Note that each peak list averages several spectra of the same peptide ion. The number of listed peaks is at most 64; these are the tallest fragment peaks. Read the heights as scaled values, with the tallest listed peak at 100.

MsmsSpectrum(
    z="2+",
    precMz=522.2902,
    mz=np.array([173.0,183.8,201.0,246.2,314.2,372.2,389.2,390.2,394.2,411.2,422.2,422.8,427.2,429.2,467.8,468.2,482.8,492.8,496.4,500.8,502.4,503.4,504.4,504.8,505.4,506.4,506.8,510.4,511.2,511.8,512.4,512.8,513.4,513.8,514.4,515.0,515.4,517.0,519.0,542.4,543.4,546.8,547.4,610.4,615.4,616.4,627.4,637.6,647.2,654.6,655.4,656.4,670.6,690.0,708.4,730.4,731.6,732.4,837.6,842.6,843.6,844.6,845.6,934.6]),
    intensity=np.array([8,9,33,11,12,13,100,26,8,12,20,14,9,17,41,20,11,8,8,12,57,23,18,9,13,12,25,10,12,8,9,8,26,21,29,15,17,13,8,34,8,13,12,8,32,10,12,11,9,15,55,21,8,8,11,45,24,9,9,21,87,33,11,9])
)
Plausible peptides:
1) AELDLINQK 0.99
Chemical formula: C45H78N12O16
Calculated mass: 1042.5659 Da
Share of listed intensity explained: 54%
Bond coverage: 5 of 8
Protein match: Desmoplakin-A (dspa, A0A8M2BID5)
Position in protein: 782-790
Assignments: 201.0 -> b2, 314.2 -> b3, 372.2 -> y3-NH3, 389.2 -> y3, 390.2 -> y3 iso1, 411.2 -> b4-H2O, 429.2 -> b4, 502.4 -> y4, 503.4 -> y4 iso1, 513.4 -> prec-H2O(2+), 542.4 -> b5, 543.4 -> b5 iso1, 615.4 -> y5, 616.4 -> y5 iso1, 655.4 -> b6, 656.4 -> b6 iso1, 730.4 -> y6, 731.6 -> y6 iso1, 843.6 -> y7, 844.6 -> y7 iso1

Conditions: This sample is of Danio rerio origin. Fragmented using CID. Fragment tolerance: 0.5 m/z.